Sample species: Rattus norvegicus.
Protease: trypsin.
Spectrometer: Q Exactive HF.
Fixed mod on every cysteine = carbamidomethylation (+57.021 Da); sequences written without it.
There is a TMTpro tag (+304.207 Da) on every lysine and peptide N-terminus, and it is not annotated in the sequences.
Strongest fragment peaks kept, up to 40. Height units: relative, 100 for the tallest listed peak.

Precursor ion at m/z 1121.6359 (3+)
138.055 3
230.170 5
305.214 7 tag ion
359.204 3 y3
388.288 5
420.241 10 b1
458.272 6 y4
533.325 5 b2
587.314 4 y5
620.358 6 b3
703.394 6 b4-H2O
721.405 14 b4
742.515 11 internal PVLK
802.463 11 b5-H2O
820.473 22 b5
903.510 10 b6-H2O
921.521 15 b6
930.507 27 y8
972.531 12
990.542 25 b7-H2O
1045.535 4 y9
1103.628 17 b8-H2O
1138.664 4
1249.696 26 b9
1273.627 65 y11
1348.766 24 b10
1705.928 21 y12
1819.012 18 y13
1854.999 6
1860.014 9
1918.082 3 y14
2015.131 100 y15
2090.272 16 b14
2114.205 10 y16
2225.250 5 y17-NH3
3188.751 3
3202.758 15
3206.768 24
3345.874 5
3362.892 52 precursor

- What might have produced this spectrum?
  DLSTVTSLQVPVLKPMDLMVEVSPR
Conf.: 99%

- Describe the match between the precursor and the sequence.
  Expected m/z 1121.6356; deviation +0.3 ppm.

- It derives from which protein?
  Serine/threonine-protein phosphatase 2A 55 kDa regulatory subunit B gamma isoform (Ppp2r2c, P97888), residues 141 to 165.